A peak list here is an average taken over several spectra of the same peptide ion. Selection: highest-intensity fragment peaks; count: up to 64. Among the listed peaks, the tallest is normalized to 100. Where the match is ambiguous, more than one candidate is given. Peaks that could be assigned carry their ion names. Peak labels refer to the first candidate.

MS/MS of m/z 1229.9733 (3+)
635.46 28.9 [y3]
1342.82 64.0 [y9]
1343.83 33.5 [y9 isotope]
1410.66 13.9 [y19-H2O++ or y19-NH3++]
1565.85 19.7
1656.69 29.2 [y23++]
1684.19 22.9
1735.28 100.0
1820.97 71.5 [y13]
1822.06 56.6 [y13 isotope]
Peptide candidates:
1) [+304.2054]-AAC[+57.0215]LMQMK[+304.2054]PIDYESVISEC[+57.0215]SMALK[+304.2054] - tentative

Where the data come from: Origin (species): Arabidopsis thaliana. Fragmentation = CID. Low-resolution MS/MS; allow 0.5 m/z on fragment masses.